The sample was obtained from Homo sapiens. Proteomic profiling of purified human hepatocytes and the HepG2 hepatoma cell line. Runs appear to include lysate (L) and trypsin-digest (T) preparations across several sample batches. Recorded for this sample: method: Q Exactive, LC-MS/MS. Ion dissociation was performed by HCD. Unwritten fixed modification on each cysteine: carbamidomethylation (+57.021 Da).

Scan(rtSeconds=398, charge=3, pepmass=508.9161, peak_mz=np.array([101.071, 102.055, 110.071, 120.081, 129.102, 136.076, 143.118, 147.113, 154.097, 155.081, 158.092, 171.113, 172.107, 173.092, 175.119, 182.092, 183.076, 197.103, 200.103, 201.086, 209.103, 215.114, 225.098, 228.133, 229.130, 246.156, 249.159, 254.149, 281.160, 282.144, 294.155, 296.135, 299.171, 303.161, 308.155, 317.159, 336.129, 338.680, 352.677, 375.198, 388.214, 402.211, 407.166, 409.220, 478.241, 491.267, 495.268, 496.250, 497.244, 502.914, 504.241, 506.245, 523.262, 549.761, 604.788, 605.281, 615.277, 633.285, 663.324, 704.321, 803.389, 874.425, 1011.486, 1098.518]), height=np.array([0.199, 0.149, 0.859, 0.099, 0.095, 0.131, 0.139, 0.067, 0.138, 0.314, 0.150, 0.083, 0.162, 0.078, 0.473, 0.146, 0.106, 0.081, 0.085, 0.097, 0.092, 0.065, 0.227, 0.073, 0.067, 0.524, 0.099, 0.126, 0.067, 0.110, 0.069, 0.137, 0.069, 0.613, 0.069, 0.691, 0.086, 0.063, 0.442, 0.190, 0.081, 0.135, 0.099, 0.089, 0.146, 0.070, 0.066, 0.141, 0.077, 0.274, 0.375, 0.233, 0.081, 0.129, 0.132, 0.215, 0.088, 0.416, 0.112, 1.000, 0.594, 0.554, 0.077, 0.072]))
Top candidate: QAVQSHAVAEEEAR
Estimated confidence: high, 99%
Modified residues: none
Chemical formula: C62H101N21O24
Theoretical neutral mass: 1523.7328 Da
Precursor error: -4.2 ppm
Bonds covered: 12 of 13
Protein match: MICOS complex subunit MIC60 (IMMT, Q16891)
Position in protein: 551-564
Species: Homo sapiens
Order not shown by the fragments: Q1-A2
Peak labels: 704.321 y6, 110.071 imm(H), 317.159 b6-H2O²⁺, 803.389 y7, 874.425 y8, 246.156 y2, 175.119 y1, 352.677 b7-H2O²⁺, 633.285 y5, 504.241 y4, 502.914 parent-H2O³⁺, 506.245 y9²⁺, 225.098 int(SH), 605.281 y11-NH3²⁺, 101.071 a1, 375.198 y3, 172.107 a2, 158.092 y1-NH3, 102.055 imm(E), 182.092 b2-H2O, 496.250 b5-H2O, 143.118 int(AV-CO), 296.135 int(SHA), 402.211 b8-H2O²⁺, 604.788 y11-H2O²⁺, 549.761 y10²⁺, 663.324 y12²⁺, 282.144 b3-NH3, 183.076 b2-NH3, 201.086 int(AE), 209.103 int(HA), 409.220 b4-H2O, 615.277 y5-H2O, 200.103 b2, 171.113 int(AV), 197.103 int(SH-CO), 173.092 int(AE-CO), 1011.486 y9, 228.133 int(VQ), 1098.518 y10, 299.171 b3, 229.130 y2-NH3, 281.160 b3-H2O